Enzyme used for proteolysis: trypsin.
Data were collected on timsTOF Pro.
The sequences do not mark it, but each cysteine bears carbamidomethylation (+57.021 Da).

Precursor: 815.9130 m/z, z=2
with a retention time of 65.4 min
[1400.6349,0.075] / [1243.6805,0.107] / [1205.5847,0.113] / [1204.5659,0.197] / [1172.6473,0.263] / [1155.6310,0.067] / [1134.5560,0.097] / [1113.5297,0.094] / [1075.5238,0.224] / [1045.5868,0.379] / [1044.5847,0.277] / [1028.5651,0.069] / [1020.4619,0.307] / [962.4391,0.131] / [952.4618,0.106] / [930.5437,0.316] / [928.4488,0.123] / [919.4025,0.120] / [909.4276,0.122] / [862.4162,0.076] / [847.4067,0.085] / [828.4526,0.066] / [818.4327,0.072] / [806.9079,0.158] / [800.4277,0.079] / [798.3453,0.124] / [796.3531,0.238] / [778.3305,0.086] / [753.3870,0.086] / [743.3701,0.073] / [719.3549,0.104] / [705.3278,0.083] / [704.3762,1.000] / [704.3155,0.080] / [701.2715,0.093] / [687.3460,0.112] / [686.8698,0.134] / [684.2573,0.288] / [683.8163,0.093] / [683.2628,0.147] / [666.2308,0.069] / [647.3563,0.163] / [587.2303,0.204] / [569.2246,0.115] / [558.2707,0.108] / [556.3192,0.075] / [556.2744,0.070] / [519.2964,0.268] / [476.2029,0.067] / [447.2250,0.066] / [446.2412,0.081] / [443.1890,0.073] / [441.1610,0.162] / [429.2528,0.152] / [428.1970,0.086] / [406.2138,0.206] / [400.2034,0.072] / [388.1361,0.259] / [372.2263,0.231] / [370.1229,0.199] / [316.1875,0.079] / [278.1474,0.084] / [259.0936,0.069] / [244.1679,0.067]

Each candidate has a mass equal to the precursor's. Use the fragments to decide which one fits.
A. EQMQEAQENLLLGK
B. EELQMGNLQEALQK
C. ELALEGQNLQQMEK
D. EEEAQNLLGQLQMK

D, i.e. EEEAQNLLGQLQMK.

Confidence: confident, 99%
Annotated peaks: y3 = 406.2138, y4 = 519.2964, y5 = 647.3563, y6 = 704.3762, y8 = 930.5437, y9 = 1044.5847, y10 = 1172.6473, y11 = 1243.6805, y12^2 = 686.8698, b2 = 259.0936, b3 = 388.1361, b5 = 587.2303, b6 = 701.2715, y6-NH3 = 687.3460, y7-NH3 = 800.4277, y10-NH3 = 1155.6310, b3-H2O = 370.1229, b4-H2O = 441.1610, b5-H2O = 569.2246, b6-H2O = 683.2628, b7-H2O = 796.3531, b8-H2O = 909.4276, p-H2O^2 = 806.9079, internal-EAQN = 443.1890